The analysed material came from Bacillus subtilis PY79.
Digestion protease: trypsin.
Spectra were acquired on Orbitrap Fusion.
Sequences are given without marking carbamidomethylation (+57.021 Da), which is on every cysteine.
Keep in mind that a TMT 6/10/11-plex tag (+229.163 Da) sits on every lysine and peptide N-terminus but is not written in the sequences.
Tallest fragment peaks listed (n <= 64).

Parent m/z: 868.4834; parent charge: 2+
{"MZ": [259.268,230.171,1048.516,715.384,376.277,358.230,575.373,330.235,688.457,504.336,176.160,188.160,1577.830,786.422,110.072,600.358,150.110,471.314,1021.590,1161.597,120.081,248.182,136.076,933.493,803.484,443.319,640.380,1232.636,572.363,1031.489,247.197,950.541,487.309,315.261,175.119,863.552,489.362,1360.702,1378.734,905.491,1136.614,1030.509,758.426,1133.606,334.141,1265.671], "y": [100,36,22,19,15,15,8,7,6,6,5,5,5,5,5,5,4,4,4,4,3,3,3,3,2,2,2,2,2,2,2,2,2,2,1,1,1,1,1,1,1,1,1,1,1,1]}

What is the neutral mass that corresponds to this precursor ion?
(m/z − 1.00728) × 2 = 1734.952 Da.

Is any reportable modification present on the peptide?
None to report.

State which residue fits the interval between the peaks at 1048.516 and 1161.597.
Subtraction gives 113.081, which matches the residue mass of leucine or isoleucine (L/I) (113.084).

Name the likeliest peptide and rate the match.
QLEDAFDIAQK
Conf.: 99%
Other contenders: none in contention

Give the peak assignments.
tag ion 230.17; b7 1048.52; b4 715.38; y1 376.28; b1 358.23; y3 575.37; a1 330.24; y4 688.46; y2 504.34; b5 786.42; b3 600.36; b2 471.31; y7 1021.59; b8 1161.60; immonium F 120.08; b6 933.49; y5 803.48; a2 443.32; b9 1232.64; a3 572.36; b7-NH3 1031.49; y2-NH3 487.31; b10 1360.70; y10 1378.73; a6 905.49; y8 1136.61; b7-H2O 1030.51; a5 758.43; a8 1133.61; int(DAF) 334.14; y9 1265.67

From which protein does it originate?
Putative aldehyde dehydrogenase AldY (aldY, P94358), residues 45 to 55.

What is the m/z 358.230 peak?
The ion observed at m/z 358.230 is b1. It represents the first residue (Q), charge 1+.